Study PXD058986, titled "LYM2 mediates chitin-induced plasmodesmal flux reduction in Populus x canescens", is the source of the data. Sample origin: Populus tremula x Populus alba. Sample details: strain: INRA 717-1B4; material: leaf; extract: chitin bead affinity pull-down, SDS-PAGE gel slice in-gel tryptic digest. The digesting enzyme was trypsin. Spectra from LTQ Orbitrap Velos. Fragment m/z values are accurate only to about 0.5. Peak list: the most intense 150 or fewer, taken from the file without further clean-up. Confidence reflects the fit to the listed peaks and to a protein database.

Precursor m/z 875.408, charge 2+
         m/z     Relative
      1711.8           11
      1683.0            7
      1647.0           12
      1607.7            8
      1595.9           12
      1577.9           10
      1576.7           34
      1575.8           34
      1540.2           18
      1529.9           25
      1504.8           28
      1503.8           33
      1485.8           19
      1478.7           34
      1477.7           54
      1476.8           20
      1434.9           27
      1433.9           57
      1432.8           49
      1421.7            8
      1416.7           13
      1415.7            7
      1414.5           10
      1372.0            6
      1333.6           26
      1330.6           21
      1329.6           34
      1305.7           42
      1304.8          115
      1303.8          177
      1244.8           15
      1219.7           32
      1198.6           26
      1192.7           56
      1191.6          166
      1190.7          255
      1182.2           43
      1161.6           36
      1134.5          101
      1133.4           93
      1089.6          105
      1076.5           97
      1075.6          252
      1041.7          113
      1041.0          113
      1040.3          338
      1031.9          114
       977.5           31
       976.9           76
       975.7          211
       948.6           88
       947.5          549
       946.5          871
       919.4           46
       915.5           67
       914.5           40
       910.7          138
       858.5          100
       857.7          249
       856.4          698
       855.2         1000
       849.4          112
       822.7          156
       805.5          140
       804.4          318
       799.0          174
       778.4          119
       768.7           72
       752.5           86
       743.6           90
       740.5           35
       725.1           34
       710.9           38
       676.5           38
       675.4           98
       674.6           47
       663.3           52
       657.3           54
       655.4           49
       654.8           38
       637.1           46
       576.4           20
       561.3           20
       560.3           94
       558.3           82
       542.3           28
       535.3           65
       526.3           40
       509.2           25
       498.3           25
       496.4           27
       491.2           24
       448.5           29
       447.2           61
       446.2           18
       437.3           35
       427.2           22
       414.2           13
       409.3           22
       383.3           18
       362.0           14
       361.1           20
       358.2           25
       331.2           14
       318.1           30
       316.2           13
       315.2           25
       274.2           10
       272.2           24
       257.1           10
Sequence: M[Oxidation]VAELDEPADQNFVR (prob. 0.99)
Formula: C74H116N20O27S
Theoretical neutral mass: 1748.8039 Da
Intensity explained: 43%
Bond coverage: 13 of 14
Observed mass: 1748.801 Da
Order not shown by the fragments: M1-V2
Peak annotations:
274.2 y2
535.3 y4
663.3 y5
778.4 y6
849.4 y7
946.5 y8
1075.6 y9
1190.7 y10
1303.8 y11
1432.8 y12
1503.8 y13
752.5 y13^2
318.1 b3
447.2 b4
560.3 b5
675.4 b6
804.4 b7
1329.6 b12
1476.8 b13
1575.8 b14
743.6 y13-H2O^2
542.3 b5-H2O
657.3 b6-H2O
1198.6 b11-NH3
561.3 b5 M+1
676.5 b6 M+1
805.5 b7 M+1
947.5 y8 M+1
1076.5 y9 M+1
1191.6 y10 M+1
1304.8 y11 M+1
1330.6 b12 M+1
1504.8 y13 M+1
1576.7 b14 M+1